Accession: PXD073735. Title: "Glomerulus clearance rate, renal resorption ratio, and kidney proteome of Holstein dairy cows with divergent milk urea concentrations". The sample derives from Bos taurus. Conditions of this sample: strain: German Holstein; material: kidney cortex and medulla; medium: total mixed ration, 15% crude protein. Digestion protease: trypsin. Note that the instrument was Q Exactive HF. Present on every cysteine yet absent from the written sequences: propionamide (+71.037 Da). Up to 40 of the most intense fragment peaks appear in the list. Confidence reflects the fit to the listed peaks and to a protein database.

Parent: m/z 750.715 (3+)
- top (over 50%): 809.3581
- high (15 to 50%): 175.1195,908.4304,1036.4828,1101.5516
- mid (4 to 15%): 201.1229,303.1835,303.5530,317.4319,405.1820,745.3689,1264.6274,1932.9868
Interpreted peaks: 175.1195 = y1 +R; 809.3581 = y6; 405.1820 = y6++; 908.4304 = y7 +V; 1036.4828 = y8 +Q; 1101.5516 = b11
Likeliest peptide: AVKPTLASAM[Oxidation]DIQVPYNMER
Confidence: highly likely, 90%
Not ruled out: -
Modifications: oxidation on M10; Elemental formula: C97H160N26O31S2; Calculated mass: 2249.1184 Da; Matched intensity: 73%; Bond coverage: 5 of 19; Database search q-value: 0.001; Protein: Threonine synthase-like 2 (THNSL2, A0AAA9S0R8); Species: Bos taurus; Precursor neutral mass: 2249.123 Da; Residues the ladder does not order: A1-D11, P15-E19